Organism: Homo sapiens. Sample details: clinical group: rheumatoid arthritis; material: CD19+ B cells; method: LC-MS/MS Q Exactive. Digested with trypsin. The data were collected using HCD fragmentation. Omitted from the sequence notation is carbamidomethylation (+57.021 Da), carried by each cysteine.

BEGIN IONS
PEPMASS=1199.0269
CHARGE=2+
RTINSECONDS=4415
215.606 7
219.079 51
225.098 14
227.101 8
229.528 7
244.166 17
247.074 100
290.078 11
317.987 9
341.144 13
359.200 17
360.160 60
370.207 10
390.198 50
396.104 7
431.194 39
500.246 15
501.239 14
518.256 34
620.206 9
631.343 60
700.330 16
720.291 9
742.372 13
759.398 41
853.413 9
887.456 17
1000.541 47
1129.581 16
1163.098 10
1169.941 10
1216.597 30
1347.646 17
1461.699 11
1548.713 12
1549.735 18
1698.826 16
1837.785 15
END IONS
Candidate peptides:
* DMLAQCESNMSELQQLQNEK at M+1 [90%]
Modified residues: only the fixed ones; Theoretical neutral mass: 2395.0454 Da
Explained peaks: [(247.074, "b2"), (631.343, "y5"), (360.160, "b3"), (219.079, "a2"), (390.198, "y3"), (1000.541, "y8"), (759.398, "y6"), (431.194, "b4"), (518.256, "y4"), (1347.646, "y11"), (887.456, "y7"), (1129.581, "y9"), (500.246, "y4-H2O"), (1837.785, "y15"), (742.372, "y6-NH3"), (1548.713, "y13"), (1461.699, "y12"), (290.078, "CE internal"), (370.207, "LQQ internal")]